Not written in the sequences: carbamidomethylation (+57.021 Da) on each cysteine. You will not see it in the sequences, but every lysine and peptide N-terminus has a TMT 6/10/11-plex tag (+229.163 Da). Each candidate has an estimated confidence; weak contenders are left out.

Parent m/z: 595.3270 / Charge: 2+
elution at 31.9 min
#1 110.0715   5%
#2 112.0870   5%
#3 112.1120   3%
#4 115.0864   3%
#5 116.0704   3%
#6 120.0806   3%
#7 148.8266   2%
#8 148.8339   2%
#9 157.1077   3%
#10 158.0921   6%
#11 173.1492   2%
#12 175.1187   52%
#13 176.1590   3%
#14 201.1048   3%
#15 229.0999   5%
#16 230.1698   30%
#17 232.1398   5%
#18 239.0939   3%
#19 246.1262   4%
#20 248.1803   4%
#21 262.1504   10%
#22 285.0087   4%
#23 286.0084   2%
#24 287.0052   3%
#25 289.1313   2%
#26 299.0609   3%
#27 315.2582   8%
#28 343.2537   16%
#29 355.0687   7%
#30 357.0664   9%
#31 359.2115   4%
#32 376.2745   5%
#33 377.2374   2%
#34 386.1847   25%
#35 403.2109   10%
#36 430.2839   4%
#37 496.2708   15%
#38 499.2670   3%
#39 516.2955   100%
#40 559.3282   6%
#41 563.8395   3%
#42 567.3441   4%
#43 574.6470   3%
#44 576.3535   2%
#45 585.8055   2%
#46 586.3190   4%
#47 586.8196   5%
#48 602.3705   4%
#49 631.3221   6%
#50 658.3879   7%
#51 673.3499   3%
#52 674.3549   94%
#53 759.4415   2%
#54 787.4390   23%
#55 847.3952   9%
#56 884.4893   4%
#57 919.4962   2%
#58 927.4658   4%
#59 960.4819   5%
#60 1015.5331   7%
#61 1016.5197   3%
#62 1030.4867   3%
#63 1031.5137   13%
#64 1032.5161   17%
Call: LSEDLPMR, confident
PTMs: only the fixed ones; Elemental formula: C48[13C]4H89N12[15N]O16S; Monoisotopic mass: 1188.6375 Da; Precursor error: +1.6 ppm; Bond coverage: 7 of 7; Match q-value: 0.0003; Source protein: DUF190 domain-containing protein (DQK91_07210, A0A6P1ZK95); Position in protein: 67-74; Organism: Oceanidesulfovibrio marinus; Neutral mass: 1188.639 Da
Peaks accounted for: 112.0870 (imm. R-NH3), 157.1077 (y1-H2O), 158.0921 (y1-NH3), 175.1187 (y1), 201.1048 (int PM-CO), 229.0999 (int PM), 230.1698 (intact tag), 289.1313 (y2-NH3), 315.2582 (a1), 343.2537 (b1), 386.1847 (y3-NH3), 403.2109 (y3), 430.2839 (b2), 499.2670 (y4-NH3), 516.2955 (y4), 559.3282 (b3), 586.3190 (p-H2O^2), 586.8196 (p-H2O^2 isotope), 631.3221 (y5), 674.3549 (b4), 759.4415 (a5), 787.4390 (b5), 847.3952 (y7), 884.4893 (b6), 1015.5331 (b7)

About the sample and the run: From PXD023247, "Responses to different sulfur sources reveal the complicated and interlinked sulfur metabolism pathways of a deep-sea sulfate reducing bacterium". Taxonomy: Oceanidesulfovibrio marinus. Sample conditions: run type: fraction series; strain: CS1; material: cells. Proteolytic enzyme: trypsin. Fragmentation was carried out by HCD, with Q Exactive Plus as the instrument.